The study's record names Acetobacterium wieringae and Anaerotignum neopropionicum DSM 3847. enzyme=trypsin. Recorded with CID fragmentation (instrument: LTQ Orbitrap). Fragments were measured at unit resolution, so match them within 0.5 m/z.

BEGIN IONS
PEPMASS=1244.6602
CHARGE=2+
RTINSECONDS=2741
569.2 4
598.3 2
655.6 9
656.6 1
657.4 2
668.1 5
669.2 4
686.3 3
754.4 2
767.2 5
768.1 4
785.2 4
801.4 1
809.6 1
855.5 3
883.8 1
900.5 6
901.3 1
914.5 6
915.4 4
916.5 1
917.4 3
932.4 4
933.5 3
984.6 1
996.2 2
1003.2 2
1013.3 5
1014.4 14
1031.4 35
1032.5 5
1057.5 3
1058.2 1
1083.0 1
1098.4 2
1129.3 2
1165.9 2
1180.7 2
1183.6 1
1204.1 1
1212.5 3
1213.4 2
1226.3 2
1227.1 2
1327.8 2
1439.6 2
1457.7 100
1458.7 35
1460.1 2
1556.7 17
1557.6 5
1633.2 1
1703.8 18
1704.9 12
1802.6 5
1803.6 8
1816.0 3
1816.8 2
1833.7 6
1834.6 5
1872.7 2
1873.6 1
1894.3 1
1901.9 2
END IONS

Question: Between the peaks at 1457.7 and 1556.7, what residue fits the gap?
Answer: A difference of 99.0 is observed; it matches valine (V), residue mass 99.1.

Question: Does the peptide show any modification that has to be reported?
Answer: Modifications to report: none.

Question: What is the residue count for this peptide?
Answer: A total of 22 residues.

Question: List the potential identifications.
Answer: EMNPDVVFVPDYVQTVGPILQK (confidence 90%)

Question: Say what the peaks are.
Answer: 569.2 -> b5-H2O | 598.3 -> y5 | 655.6 -> y6 | 656.6 -> y6 isotope | 668.1 -> b6-H2O | 686.3 -> b6 | 754.4 -> y7 | 767.2 -> b7-H2O | 785.2 -> b7 | 855.5 -> y8 | 914.5 -> b8-H2O | 932.4 -> b8 | 933.5 -> b8 isotope | 1013.3 -> b9-H2O | 1014.4 -> b9-NH3 | 1031.4 -> b9 | 1032.5 -> b9 isotope | 1057.5 -> y19²⁺ | 1457.7 -> y13 | 1458.7 -> y13 isotope | 1556.7 -> y14 | 1557.6 -> y14 isotope | 1703.8 -> y15 | 1704.9 -> y15 isotope | 1833.7 -> b16 | 1834.6 -> b16 isotope | 1901.9 -> y17

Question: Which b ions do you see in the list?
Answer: b6, b7, b8, b9 and b16.

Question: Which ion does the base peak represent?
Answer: You are looking at y13 at m/z 1457.7, which corresponds to the last 13 residues (PDYVQTVGPILQK), charge 1+.

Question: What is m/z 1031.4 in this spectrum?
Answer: The annotation at m/z 1031.4 is b9, which stands for the first 9 residues (EMNPDVVFV), charge 1+.

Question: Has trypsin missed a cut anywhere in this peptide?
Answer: Count: 0.